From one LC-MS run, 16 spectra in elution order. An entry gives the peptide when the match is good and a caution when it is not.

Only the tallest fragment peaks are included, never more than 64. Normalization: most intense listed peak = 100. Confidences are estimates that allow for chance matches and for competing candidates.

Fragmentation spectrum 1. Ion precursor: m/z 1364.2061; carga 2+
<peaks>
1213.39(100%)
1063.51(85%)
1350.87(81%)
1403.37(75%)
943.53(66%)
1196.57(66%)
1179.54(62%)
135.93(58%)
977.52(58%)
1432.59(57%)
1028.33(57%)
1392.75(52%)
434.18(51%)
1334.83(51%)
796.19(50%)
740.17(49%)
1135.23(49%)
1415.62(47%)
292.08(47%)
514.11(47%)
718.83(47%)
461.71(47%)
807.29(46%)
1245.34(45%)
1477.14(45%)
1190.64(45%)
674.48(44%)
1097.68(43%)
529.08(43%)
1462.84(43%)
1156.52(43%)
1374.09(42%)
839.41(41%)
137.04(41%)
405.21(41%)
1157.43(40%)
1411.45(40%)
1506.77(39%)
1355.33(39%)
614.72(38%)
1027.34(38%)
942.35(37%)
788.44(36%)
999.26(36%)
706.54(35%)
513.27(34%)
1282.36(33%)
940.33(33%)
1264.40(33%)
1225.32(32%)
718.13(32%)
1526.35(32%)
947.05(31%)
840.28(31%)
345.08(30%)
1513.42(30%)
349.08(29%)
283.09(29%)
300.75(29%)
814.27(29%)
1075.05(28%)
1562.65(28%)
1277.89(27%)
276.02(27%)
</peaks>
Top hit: no confident match

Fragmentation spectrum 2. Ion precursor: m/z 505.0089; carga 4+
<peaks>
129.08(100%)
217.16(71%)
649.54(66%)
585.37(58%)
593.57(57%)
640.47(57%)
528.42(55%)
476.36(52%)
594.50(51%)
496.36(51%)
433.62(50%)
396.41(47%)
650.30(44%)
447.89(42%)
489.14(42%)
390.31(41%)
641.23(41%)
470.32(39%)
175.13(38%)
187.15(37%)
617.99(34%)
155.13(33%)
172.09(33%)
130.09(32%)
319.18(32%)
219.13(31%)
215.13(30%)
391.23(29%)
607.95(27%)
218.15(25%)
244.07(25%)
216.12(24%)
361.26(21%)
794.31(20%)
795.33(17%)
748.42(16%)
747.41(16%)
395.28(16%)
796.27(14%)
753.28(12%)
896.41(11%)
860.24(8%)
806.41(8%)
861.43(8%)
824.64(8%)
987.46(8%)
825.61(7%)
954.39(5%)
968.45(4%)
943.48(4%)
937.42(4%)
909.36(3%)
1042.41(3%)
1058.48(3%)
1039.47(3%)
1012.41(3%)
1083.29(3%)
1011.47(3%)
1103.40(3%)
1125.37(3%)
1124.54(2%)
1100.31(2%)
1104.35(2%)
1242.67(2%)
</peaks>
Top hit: unknown

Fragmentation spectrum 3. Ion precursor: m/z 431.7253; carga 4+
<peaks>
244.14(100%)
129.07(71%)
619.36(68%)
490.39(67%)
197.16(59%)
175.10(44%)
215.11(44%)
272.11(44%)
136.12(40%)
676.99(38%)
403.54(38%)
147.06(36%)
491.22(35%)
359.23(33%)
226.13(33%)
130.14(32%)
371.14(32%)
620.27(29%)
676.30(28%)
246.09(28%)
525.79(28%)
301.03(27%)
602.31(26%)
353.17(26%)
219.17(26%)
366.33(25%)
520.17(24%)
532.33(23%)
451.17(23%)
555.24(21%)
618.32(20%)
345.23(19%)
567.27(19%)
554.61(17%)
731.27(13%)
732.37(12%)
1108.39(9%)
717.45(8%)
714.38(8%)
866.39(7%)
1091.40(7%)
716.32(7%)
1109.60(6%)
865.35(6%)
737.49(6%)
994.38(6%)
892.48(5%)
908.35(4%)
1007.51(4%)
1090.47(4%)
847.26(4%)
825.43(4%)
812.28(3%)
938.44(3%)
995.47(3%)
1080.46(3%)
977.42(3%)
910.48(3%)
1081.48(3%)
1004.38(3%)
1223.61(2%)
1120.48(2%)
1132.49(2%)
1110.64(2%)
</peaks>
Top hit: none found

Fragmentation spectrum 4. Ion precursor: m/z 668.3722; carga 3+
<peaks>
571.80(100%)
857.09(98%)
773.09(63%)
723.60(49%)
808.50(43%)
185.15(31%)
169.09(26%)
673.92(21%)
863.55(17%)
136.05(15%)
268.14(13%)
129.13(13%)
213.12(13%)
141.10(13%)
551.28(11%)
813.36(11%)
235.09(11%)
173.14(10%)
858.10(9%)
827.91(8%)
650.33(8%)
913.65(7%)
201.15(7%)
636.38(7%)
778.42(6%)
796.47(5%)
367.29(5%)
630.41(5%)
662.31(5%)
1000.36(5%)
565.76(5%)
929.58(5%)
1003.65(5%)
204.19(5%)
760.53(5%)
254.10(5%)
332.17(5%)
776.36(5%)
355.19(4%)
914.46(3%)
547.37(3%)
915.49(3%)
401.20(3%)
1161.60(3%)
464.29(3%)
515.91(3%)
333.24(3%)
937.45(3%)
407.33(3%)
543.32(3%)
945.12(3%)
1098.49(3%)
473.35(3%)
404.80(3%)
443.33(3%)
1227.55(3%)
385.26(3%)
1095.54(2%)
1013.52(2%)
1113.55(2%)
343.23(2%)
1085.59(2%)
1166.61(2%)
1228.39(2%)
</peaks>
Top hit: no peptide assigned

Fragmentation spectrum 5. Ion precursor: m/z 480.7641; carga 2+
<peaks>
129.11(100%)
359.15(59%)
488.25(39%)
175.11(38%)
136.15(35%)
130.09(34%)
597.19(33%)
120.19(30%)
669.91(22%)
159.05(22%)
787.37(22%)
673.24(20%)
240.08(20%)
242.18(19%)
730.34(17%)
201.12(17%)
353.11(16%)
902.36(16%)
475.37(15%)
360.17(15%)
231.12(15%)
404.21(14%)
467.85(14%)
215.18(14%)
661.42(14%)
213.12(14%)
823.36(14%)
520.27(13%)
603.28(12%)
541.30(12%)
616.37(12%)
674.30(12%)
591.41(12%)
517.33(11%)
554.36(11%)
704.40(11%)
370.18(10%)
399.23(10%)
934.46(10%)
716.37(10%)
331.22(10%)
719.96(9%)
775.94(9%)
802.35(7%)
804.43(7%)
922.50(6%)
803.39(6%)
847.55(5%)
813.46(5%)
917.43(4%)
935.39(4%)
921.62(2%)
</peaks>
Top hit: unidentified

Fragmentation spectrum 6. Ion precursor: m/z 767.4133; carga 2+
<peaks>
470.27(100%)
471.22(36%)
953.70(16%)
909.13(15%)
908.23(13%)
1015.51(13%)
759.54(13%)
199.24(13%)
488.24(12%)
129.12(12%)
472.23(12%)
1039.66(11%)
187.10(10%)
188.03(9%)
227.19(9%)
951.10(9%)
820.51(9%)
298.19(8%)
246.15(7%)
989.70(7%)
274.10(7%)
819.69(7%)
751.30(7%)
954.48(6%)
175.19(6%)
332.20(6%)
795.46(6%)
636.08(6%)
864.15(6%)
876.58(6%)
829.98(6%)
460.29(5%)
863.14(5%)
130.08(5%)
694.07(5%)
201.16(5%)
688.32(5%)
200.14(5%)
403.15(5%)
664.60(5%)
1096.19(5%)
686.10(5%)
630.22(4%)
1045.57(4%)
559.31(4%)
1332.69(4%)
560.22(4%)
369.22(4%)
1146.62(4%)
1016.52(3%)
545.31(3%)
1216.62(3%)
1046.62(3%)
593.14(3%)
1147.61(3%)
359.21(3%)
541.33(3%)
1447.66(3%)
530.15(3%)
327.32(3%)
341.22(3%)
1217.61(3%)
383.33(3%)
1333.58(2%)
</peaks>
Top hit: no confident match

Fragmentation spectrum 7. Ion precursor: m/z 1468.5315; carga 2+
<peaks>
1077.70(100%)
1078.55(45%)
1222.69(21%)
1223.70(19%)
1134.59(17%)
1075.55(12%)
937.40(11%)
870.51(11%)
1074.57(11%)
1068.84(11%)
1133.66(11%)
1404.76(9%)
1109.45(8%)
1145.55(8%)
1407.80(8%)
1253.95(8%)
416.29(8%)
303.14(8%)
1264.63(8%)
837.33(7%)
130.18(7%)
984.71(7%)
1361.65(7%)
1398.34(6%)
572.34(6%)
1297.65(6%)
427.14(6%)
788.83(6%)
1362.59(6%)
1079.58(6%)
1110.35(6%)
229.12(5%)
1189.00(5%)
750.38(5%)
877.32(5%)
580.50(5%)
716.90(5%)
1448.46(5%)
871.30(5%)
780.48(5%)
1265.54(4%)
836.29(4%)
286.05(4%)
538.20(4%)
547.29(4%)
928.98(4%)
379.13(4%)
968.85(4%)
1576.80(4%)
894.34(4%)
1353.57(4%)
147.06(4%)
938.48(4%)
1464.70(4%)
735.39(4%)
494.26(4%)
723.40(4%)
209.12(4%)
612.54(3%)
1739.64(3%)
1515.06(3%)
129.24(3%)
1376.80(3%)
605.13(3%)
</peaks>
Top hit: unassigned

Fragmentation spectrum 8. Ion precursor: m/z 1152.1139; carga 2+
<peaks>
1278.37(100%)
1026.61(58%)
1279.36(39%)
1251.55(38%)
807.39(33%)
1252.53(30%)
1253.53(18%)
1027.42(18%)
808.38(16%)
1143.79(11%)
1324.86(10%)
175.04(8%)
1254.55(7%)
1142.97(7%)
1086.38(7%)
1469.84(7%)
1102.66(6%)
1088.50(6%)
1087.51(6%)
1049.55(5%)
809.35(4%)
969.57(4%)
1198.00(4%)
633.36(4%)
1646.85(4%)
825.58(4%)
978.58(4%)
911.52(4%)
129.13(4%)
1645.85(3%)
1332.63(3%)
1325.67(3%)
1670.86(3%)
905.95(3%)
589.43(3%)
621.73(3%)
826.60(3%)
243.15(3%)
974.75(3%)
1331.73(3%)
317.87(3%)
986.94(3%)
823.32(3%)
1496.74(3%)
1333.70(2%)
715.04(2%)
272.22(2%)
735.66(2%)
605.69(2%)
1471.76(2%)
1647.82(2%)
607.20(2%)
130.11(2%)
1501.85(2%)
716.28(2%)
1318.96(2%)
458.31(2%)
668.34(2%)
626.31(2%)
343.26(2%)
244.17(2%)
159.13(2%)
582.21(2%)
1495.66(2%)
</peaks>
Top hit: none found

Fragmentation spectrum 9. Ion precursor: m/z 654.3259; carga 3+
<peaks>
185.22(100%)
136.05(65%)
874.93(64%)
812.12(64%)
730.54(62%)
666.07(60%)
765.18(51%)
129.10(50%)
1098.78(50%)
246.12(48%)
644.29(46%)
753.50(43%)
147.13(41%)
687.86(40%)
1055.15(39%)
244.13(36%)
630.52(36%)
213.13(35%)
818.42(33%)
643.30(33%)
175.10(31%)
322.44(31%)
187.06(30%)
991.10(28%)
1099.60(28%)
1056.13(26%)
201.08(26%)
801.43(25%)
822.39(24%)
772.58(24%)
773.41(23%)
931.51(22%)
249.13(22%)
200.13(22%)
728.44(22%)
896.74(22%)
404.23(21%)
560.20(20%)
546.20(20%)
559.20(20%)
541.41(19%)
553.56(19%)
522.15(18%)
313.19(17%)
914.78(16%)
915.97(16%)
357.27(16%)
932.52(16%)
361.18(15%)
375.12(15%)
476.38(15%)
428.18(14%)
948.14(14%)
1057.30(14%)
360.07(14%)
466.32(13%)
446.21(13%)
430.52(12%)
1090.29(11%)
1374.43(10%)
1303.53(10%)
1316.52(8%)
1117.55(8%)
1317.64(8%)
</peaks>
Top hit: VLNEMAADDALSEAVREK
Match confidence: 0.90
Fragment assignments:
mz,ion
129.10,y(1)-H2O
147.13,y(1)
185.22,a(2)
213.13,b(2)
428.18,a(4)
466.32,y(8)(2+)
559.20,y(10)(2+) or a(5)
687.86,y(13)(2+)
753.50,y(14)(2+)
765.18,b(15)(2+)
801.43,y(7)-NH3
818.42,y(7)
874.93,y(16)(2+)
931.51,y(8) or y(17)(2+)
1117.55,y(10)
1303.53,y(12)
1374.43,y(13)

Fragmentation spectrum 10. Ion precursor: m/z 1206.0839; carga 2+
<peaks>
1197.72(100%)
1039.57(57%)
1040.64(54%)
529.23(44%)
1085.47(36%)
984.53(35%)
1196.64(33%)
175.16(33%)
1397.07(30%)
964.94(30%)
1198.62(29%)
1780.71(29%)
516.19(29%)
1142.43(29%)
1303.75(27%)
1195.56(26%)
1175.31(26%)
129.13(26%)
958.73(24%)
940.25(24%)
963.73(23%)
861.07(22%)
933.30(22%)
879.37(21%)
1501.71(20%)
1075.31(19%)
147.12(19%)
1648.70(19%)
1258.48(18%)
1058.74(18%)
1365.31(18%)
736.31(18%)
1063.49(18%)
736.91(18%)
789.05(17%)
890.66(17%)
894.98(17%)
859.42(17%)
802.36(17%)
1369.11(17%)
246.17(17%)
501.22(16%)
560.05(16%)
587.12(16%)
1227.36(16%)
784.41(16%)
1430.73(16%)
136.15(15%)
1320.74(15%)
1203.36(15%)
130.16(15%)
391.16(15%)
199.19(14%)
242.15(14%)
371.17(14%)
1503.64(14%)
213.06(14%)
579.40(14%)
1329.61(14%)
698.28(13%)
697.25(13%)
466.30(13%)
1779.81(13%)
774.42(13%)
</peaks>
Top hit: unidentified

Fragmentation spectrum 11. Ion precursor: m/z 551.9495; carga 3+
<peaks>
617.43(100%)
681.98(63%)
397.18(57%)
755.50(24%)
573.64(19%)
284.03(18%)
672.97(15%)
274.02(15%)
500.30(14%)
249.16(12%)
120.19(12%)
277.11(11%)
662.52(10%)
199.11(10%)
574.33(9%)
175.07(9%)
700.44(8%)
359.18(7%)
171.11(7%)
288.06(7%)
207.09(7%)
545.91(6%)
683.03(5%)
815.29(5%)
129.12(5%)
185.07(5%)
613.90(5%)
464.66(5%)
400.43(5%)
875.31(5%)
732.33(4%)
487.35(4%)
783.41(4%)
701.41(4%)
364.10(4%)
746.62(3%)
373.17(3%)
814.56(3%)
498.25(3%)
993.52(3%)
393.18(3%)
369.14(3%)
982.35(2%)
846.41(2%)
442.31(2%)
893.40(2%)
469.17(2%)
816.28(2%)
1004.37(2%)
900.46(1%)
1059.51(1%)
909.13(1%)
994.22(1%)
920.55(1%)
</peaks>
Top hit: GSFESFAQAVRDIAR
Match confidence: 0.99
Fragment assignments:
mz,ion
120.19,immonium F
175.07,y(1)
274.02,b(3)-H2O
359.18,y(3)
393.18,a(4)
500.30,y(9)(2+)
573.64,y(10)(2+)
617.43,y(11)(2+)
672.97,y(12)-H2O(2+)
681.98,y(12)(2+)
755.50,y(13)(2+)

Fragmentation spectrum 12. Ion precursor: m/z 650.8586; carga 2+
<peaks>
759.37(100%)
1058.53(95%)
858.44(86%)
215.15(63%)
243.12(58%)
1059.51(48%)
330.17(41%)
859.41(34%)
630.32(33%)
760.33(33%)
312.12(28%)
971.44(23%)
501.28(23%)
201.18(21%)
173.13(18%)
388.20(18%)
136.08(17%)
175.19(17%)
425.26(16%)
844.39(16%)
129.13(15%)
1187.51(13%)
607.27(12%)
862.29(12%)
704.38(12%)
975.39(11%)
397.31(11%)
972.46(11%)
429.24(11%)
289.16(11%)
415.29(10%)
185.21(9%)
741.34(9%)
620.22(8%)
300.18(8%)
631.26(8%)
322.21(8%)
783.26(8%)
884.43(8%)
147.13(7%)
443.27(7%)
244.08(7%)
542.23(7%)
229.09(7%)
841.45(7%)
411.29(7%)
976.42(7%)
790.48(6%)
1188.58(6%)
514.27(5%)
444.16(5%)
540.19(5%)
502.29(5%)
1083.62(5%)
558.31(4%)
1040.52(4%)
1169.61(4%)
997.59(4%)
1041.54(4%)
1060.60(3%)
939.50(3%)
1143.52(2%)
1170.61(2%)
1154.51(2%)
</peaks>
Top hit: LESILVDAAGNAK
Match confidence: 0.65
Could also be: LESIVLDAAGNAK [0.25]
Fragment assignments (first sequence):
mz,ion
129.13,y(1)-H2O
147.13,y(1)
201.18,y(2)-NH3
215.15,a(2)
243.12,b(2)
312.12,b(3)-H2O
330.17,b(3)
415.29,a(4)
425.26,b(4)-H2O
514.27,y(6)-NH3
858.44,y(9)
859.41,y(9) iso1
884.43,a(9)
971.44,y(10)
972.46,y(10) iso1
1040.52,y(11)-H2O
1058.53,y(11)
1059.51,y(11) iso1
1083.62,b(11)
1154.51,b(12)
1169.61,y(12)-H2O
1187.51,y(12)
1188.58,y(12) iso1

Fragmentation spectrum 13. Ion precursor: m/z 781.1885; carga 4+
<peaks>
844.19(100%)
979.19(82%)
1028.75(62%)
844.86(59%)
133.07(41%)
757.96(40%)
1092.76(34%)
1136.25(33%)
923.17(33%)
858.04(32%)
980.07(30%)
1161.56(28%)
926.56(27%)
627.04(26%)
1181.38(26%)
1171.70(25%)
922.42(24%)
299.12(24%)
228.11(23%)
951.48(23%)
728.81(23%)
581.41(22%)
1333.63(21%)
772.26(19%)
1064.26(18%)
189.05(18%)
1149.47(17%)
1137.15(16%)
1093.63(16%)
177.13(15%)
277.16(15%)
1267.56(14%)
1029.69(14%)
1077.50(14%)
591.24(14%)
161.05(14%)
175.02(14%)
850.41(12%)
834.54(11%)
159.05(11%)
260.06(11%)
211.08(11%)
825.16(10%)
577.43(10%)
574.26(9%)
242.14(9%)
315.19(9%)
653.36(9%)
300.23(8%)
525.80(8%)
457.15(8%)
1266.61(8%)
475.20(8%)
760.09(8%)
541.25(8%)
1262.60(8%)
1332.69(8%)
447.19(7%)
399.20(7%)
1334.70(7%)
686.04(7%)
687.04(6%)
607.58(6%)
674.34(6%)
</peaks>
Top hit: no reliable match

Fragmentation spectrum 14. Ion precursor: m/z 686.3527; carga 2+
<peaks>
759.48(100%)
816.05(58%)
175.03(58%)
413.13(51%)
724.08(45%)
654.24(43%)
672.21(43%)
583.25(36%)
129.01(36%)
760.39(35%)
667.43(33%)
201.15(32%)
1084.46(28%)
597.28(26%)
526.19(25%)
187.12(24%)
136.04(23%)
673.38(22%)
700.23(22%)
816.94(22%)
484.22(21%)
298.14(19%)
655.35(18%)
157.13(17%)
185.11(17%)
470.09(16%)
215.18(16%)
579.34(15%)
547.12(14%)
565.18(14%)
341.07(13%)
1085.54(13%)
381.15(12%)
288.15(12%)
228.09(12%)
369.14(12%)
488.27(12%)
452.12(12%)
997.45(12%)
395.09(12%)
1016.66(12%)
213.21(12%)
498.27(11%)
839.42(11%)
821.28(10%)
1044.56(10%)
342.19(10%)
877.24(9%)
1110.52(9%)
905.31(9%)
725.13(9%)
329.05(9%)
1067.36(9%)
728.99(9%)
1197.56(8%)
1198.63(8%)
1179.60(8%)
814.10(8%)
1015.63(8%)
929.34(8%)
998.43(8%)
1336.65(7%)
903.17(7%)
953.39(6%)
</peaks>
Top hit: DGTPLESNRNIR
Match confidence: 0.60
Fragment assignments:
mz,ion
157.13,y(1)-H2O
175.03,y(1)
288.15,y(2)
484.22,b(5)
654.24,y(5)-H2O
672.21,y(5)
673.38,y(5) iso1
700.23,b(7)
759.48,y(6)
760.39,y(6) iso1
953.39,b(9)-NH3
1067.36,b(10)-NH3
1084.46,b(10)
1085.54,b(10) iso1
1179.60,b(11)-H2O
1197.56,b(11)

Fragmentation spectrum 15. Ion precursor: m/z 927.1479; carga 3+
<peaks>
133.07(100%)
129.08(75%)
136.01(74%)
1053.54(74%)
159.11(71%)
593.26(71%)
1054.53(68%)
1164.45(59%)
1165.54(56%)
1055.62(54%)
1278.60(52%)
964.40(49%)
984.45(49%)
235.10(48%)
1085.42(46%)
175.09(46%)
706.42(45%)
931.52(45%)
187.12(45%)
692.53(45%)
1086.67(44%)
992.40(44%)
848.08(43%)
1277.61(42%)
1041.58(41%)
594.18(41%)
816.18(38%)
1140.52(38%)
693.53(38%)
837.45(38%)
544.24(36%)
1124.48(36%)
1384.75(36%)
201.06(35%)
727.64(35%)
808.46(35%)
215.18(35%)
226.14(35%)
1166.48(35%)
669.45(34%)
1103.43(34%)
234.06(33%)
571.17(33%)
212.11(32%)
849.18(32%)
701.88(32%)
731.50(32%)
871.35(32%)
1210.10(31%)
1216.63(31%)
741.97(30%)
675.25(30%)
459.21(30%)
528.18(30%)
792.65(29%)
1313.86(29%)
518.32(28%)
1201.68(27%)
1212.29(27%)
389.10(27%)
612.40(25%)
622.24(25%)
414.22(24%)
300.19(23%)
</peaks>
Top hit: none found

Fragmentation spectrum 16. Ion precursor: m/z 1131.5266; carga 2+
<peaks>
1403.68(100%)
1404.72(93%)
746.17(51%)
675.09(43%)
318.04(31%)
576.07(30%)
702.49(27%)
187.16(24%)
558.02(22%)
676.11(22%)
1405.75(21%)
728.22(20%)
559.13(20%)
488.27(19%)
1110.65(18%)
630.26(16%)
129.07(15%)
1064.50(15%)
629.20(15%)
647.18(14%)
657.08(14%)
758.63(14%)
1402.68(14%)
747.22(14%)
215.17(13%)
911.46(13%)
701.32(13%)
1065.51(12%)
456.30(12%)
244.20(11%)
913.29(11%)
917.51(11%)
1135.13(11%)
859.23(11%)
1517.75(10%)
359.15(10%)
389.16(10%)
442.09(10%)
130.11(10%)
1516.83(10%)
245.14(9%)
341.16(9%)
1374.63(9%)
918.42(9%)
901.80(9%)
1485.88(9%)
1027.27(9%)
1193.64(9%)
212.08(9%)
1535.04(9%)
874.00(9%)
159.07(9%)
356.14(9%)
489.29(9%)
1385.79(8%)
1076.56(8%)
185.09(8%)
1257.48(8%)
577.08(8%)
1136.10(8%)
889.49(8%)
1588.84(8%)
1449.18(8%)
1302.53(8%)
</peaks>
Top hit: EGEDMIAEEHFGSEKIRER
Match confidence: 0.30
Fragment assignments:
mz,ion
159.07,a(2)
187.16,b(2)
442.09,y(3)-H2O
647.18,a(6)
657.08,b(6)-H2O
675.09,b(6)
676.11,b(6) iso1
701.32,y(5)
728.22,b(7)-H2O
746.17,b(7)
747.22,b(7) iso1
917.51,y(7)
1516.83,y(12)
1517.75,y(12) iso1

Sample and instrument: Proteolysis was carried out with trypsin. Instrument used: Orbitrap Fusion. Fragmentation used: HCD. Fragment tolerance: 0.5 m/z.